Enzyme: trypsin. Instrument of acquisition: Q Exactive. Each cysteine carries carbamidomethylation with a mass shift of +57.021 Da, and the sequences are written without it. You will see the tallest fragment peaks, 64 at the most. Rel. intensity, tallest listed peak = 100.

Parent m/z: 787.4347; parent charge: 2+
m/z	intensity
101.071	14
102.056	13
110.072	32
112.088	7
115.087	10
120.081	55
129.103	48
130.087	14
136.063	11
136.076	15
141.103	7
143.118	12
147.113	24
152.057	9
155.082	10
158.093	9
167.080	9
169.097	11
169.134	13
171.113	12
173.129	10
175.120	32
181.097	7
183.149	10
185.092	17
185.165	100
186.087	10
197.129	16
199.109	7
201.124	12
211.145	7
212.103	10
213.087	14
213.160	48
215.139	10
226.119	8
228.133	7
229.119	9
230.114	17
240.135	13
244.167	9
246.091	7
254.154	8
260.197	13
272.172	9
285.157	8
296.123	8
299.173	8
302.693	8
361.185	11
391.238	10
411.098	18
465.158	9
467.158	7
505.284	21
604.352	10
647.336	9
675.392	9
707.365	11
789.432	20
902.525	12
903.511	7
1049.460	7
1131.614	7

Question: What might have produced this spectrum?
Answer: LVETTQLNAVNMLK - 99%

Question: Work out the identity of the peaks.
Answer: Imm-Q (101.071); Imm-E (102.056); y1-H2O (129.103); y1-NH3 (130.087); y1 (147.113); a2 (185.165); b2 (213.160); y2 (260.197); int(NAV) (285.157); int(LNA) (299.173); y3 (391.238); y4 (505.284); y5 (604.352); y6 (675.392); y7 (789.432); y8 (902.525); y10 (1131.614)

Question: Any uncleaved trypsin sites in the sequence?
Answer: None present.

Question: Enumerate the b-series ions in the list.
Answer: b2.

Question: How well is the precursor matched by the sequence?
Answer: A theoretical m/z of 787.4345 puts the error at +0.2 ppm.